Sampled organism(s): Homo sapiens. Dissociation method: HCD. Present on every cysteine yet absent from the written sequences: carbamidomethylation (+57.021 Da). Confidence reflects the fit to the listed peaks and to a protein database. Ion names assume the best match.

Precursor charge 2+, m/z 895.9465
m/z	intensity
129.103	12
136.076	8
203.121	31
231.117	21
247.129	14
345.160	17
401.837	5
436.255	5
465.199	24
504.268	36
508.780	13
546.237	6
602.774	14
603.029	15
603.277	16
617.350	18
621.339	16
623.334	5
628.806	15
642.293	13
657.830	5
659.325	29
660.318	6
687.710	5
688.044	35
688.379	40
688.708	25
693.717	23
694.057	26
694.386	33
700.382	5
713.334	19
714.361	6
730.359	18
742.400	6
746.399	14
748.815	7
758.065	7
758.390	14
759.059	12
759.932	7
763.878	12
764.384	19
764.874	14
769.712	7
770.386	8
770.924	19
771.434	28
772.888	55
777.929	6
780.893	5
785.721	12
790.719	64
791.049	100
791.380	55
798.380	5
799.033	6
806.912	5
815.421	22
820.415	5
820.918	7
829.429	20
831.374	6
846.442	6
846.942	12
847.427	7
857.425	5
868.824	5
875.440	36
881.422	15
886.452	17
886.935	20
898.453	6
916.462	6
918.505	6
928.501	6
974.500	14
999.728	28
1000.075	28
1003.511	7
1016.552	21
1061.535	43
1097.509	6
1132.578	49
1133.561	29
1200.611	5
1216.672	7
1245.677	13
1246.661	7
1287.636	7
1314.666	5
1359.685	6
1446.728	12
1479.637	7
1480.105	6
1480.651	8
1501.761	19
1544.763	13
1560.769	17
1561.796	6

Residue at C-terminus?
D (aspartate).

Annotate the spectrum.
203.12 -> a2, 231.12 -> b2, 247.13 -> y2, 345.16 -> b3, 504.27 -> y4, 546.24 -> b5, 617.35 -> y5, 623.33 -> y11^2, 642.29 -> b6-17, 659.33 -> b6, 713.33 -> b7-17, 730.36 -> b7, 746.40 -> y6, 763.88 -> b14-18^2, 764.38 -> b14-17^2, 772.89 -> b14^2, 780.89 -> y14^2, 820.42 -> b15-18^2, 820.92 -> b15-17^2, 829.43 -> b15^2, 857.43 -> y7-18, 875.44 -> y7, 886.94 -> parent-18^2, 898.45 -> b9-18, 916.46 -> b9, 974.50 -> y8, 1061.54 -> y9, 1132.58 -> y10, 1245.68 -> y11, 1287.64 -> b12, 1359.69 -> y12, 1446.73 -> y13, 1544.76 -> b14, 1560.77 -> y14

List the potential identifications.
MVNSNLASVEELKEID
Confidence: 99%
Alternative assignments: none found

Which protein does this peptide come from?
Pyruvate dehydrogenase E1 component subunit alpha, somatic form, mitochondrial (PDHA1, P08559), residues 324 to 339.

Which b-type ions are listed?
b2, b3, b5, b6, b7, b9, b12, b14 and b15.

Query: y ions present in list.
y2, y4, y5, y6, y7, y8, y9, y10, y11, y12, y13 and y14.